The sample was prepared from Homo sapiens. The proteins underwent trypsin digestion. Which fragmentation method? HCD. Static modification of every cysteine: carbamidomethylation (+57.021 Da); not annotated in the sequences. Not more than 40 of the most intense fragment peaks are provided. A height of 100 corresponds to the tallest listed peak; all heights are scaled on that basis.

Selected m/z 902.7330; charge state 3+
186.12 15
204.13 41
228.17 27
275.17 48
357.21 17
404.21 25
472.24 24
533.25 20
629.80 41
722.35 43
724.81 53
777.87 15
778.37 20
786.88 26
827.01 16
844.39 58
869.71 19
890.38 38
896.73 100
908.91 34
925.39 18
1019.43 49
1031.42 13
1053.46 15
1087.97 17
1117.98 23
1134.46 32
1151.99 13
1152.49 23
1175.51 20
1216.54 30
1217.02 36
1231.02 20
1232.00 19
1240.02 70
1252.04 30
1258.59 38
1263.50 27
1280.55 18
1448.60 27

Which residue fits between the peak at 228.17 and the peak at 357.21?
Observed 129.04, residue mass 129.04, matched to glutamate (E).

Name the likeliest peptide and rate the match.
VKEDEKEREDGKEDEGGNEEEAGK (confidence 99%)

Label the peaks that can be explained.
186.12: y2-H2O, 204.13: y2, 228.17: b2, 275.17: y3, 357.21: b3, 404.21: y4, 472.24: b4, 533.25: y5, 629.80: b10²⁺, 722.35: b12²⁺, 724.81: y14²⁺, 777.87: b13-H2O²⁺, 778.37: b13-NH3²⁺, 786.88: b13²⁺, 844.39: b14²⁺, 869.71: y23³⁺, 890.38: y9, 896.73: prec-H2O³⁺, 908.91: b15²⁺, 1019.43: y10, 1053.46: y19²⁺, 1117.98: y20²⁺, 1134.46: y11, 1151.99: b20²⁺, 1152.49: b20²⁺ isotope, 1175.51: y21²⁺, 1231.02: y22-H2O²⁺, 1240.02: y22²⁺, 1252.04: b22²⁺, 1258.59: b10, 1263.50: y12, 1280.55: b23²⁺, 1448.60: y14